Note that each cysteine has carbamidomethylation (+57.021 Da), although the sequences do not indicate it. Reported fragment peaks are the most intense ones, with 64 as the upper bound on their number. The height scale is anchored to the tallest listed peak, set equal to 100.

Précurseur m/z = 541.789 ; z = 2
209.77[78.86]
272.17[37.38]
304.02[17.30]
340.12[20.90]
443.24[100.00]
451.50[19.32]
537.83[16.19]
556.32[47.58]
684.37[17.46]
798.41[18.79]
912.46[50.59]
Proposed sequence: GINNQLGNPR 99%
Modified residues: none
Chemical formula: C44H75N17O15
Calculated mass: 1081.5629 Da
Share of listed intensity explained: 64%
From protein: Phycobiliprotein ApcE (apcE, O68973)
Measured neutral mass: 1081.563 Da
Termini: one end was not made by the enzyme
Residues the ladder does not order: G1-I2, G7-N8, P9-R10
Identified fragments:
272.17  y2
443.24  y4
556.32  y5
684.37  y6
798.41  y7
912.46  y8

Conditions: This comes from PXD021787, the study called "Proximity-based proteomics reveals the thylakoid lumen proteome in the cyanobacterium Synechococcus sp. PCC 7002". Species listed for the study: Synechococcus sp. and Picosynechococcus sp. PCC 7002. Protease used: trypsin. Instrument of acquisition: Q Exactive HF-X. Where isotope peaks gave a fragment's charge, it was converted to its singly charged m/z.